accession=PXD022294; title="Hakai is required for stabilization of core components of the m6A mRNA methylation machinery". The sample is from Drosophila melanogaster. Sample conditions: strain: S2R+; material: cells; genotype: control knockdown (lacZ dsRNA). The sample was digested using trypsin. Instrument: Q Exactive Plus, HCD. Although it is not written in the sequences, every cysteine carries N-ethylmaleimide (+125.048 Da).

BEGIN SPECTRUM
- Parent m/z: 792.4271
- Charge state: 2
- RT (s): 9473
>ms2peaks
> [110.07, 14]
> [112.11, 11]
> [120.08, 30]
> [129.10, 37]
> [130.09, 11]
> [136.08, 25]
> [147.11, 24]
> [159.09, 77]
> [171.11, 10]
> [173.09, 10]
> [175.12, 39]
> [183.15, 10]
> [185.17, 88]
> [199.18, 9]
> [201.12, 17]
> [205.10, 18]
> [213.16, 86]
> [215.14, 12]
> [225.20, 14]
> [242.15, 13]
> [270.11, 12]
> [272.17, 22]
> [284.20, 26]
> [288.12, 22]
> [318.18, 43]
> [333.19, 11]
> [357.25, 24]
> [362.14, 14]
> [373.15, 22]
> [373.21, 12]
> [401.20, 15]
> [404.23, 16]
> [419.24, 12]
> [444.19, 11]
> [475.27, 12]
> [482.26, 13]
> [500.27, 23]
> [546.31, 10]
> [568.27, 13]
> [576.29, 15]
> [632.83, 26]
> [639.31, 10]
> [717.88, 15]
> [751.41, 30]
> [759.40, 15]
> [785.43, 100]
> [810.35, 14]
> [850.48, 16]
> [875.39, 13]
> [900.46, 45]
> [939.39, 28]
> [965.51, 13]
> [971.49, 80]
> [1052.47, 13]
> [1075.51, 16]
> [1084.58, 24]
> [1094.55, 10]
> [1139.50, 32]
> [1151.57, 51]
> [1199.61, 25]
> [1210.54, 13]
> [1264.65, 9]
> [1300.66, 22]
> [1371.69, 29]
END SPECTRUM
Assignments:
129.10	y_1-H2O
130.09	y_1-NH3
147.11	y_1
159.09	W immonium
171.11	int VA
173.09	int AT
185.17	a_2
213.16	b_2
270.11	int ATN(+0.98)-H2O
284.20	b_3
288.12	int ATN(+0.98)
333.19	y_2
401.20	int ATN(+0.98)I
404.23	y_3
475.27	y_4
482.26	b_5-H2O
500.27	b_5
546.31	y_5
785.43	y_8
900.46	y_9
971.49	y_10
1084.58	y_11
1199.61	y_12
1300.66	y_13
1371.69	y_14
Ranking: {"LVATN(+0.98)IADPAAAAAWK": "99%"}
Modifications: deamidation on N5
Monoisotopic mass: 1582.8355 Da
Precursor mass error: +2.6 ppm
Bonds covered: 12 of 15
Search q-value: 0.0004
Organism: Drosophila melanogaster
Order taken from the database: L1-V2, P9-A11